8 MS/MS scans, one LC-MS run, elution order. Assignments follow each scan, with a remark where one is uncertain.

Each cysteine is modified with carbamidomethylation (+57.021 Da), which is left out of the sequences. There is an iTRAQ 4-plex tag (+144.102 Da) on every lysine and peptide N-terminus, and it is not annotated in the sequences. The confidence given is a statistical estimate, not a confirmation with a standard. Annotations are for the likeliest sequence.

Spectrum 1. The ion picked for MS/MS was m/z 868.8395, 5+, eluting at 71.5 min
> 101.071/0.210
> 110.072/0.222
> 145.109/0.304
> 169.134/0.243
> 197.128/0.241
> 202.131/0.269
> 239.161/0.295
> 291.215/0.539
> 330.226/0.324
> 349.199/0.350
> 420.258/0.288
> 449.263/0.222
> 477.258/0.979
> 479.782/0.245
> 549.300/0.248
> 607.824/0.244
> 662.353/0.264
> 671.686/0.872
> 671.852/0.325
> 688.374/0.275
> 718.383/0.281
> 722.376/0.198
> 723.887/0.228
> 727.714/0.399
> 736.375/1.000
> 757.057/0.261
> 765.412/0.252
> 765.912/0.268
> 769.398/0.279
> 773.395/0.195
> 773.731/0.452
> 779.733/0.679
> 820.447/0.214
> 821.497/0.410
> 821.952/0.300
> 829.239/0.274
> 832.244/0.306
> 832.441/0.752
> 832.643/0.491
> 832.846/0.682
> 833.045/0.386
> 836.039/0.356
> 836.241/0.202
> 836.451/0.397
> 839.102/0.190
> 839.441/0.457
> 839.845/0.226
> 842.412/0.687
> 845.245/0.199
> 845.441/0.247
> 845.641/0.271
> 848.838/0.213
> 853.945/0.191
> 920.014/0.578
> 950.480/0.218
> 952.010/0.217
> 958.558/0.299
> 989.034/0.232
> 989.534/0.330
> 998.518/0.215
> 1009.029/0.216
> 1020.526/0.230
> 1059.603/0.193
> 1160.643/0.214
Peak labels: -
Proposed peptide: no reliable match

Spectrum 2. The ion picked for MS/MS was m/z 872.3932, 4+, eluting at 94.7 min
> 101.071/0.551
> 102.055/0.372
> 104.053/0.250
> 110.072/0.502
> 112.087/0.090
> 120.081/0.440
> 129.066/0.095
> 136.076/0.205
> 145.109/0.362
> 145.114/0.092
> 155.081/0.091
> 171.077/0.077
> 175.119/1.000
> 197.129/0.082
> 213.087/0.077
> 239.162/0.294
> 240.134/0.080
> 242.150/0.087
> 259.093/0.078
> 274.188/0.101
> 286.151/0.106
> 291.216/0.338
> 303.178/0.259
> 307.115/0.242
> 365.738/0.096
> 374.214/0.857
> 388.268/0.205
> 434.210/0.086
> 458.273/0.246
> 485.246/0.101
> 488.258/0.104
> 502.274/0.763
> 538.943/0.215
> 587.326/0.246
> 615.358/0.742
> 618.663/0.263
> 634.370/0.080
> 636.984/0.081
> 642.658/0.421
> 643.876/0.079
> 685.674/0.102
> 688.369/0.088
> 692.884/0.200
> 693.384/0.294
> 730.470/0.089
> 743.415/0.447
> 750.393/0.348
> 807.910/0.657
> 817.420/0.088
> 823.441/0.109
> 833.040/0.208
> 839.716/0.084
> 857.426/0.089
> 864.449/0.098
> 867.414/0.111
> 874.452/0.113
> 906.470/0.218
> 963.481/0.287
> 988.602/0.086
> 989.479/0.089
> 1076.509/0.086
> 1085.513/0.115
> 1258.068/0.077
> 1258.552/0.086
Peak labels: -
Proposed peptide: unknown

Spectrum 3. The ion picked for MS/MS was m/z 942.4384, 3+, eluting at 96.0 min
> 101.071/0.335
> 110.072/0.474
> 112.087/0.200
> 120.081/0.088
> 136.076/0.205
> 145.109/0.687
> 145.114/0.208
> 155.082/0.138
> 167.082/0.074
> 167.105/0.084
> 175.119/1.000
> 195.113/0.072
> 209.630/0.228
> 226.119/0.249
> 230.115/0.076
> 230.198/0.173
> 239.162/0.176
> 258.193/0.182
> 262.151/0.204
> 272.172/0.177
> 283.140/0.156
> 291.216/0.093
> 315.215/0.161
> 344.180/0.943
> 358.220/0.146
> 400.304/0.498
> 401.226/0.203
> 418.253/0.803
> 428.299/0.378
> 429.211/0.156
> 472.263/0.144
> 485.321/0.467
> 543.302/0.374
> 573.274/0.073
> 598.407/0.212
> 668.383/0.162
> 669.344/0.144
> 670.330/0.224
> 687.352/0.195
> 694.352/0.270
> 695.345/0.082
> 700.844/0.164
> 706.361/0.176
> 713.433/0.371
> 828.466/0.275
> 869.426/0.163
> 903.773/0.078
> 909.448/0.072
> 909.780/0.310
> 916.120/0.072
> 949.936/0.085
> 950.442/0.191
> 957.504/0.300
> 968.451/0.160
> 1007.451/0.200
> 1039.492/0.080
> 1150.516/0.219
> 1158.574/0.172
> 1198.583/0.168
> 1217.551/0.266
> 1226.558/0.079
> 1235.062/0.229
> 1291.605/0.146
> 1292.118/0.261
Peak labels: -
Proposed peptide: unknown

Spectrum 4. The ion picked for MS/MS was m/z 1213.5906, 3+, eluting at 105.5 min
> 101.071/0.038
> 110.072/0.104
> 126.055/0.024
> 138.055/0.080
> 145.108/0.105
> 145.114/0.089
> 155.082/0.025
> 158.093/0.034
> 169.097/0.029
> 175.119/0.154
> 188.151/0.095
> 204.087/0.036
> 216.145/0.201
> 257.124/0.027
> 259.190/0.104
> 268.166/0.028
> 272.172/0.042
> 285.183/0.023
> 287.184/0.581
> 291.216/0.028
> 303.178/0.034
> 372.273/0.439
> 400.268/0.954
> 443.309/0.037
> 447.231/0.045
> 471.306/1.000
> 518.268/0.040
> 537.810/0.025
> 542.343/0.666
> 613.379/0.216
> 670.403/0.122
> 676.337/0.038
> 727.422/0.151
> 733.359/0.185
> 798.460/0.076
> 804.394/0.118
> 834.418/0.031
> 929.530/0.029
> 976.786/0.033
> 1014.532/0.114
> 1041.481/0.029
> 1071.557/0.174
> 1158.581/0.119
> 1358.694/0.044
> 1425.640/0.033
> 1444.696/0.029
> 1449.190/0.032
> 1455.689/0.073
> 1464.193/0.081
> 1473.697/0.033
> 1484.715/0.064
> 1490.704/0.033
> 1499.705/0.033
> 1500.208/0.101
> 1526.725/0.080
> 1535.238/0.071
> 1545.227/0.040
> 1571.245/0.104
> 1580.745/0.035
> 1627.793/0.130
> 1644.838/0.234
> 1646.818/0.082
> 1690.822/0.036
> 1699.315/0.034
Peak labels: -
Proposed peptide: unidentified

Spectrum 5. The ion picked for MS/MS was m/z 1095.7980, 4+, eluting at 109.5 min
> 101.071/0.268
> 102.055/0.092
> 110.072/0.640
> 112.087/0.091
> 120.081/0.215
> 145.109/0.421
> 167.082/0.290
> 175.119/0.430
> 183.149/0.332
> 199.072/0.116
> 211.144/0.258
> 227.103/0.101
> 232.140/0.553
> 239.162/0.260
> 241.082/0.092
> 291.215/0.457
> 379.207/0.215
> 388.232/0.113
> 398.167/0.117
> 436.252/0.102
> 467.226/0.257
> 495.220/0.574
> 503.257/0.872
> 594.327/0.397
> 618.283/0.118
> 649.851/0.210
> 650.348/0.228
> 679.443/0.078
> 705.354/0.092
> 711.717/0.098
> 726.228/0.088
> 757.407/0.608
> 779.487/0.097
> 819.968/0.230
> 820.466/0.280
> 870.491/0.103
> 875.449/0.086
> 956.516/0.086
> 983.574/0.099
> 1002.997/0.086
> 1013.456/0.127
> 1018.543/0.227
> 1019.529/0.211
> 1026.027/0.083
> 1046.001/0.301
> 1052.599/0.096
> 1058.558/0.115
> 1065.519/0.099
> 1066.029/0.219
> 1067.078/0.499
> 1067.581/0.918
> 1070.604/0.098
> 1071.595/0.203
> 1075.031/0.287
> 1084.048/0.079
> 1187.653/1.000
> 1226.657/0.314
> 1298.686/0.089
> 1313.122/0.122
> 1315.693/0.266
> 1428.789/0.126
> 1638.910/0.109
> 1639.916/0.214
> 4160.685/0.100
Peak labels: -
Proposed peptide: none found

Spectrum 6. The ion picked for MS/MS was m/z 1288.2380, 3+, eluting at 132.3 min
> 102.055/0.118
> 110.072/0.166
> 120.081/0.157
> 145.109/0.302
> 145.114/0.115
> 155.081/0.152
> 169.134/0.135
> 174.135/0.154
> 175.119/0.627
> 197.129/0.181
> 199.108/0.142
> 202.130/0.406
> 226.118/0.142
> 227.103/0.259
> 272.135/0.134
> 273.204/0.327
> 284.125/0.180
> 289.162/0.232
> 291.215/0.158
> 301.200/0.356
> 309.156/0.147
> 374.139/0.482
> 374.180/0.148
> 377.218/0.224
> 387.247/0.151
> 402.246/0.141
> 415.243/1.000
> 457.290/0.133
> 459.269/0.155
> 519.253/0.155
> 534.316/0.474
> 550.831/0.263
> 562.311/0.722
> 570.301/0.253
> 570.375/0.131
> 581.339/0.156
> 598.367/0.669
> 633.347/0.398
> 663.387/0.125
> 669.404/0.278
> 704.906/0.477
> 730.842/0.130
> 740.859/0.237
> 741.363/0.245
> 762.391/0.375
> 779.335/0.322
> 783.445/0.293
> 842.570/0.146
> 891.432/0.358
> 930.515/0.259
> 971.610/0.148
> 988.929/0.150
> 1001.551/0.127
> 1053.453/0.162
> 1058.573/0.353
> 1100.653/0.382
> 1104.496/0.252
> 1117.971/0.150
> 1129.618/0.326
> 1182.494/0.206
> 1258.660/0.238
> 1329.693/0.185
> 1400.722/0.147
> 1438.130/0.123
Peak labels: -
Proposed peptide: unknown

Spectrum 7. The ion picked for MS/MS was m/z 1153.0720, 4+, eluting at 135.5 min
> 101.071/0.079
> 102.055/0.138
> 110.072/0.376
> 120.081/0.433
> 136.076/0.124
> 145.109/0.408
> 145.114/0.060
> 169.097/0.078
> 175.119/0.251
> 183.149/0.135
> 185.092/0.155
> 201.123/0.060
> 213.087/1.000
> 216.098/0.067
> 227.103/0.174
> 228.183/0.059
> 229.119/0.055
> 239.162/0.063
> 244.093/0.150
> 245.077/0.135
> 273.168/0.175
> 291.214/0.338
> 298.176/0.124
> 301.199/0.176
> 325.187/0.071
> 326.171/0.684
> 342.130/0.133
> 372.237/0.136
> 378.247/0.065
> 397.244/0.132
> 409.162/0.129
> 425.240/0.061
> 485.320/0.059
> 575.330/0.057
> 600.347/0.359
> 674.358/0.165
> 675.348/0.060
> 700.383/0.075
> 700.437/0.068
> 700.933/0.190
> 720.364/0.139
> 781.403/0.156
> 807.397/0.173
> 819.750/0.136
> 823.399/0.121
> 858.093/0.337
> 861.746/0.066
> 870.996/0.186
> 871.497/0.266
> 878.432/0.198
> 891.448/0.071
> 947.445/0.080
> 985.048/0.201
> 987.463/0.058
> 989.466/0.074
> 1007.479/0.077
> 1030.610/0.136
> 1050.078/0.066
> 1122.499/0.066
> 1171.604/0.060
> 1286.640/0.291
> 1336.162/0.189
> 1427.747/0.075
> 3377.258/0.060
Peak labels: -
Proposed peptide: not identified

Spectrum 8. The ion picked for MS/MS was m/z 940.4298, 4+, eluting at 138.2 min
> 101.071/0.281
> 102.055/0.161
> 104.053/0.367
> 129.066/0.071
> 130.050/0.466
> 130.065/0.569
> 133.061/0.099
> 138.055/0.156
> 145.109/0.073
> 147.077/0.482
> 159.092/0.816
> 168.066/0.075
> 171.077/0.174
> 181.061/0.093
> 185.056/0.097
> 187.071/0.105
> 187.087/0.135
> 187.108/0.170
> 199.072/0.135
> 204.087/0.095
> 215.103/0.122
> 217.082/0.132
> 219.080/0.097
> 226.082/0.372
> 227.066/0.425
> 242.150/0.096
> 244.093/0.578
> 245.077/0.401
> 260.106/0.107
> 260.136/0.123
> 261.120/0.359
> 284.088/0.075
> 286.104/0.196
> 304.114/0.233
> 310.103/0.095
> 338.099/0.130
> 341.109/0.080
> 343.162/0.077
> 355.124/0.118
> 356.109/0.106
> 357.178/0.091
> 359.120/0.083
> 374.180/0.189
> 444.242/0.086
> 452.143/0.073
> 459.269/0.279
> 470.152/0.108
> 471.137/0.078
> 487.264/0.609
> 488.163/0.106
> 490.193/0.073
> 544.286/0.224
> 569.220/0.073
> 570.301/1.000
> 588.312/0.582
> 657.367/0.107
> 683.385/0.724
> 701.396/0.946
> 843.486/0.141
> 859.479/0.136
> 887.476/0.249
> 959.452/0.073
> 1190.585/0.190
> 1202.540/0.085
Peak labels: -
Proposed peptide: unknown

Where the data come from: The sample under study is from Mus musculus. The study asks how type I interferon (IFN-α) changes protein phosphorylation in the brain. Primary mouse microglia and astrocytes were treated with IFN-α for 0, 5, 15 and 30 min, and cerebella of transgenic GIFN39 mice with brain-targeted IFN-α production were compared with wild-type mice. Conditions were multiplexed with isobaric labels, and peptides were split into phospho-enriched and non-phosphorylated populations with HILIC fractionation. Recorded for this sample: material: primary astrocytes; extract: singly phosphorylated peptides; fraction: 2. Proteins were subjected to digestion with trypsin. Tandem mass spectra were obtained on Q Exactive.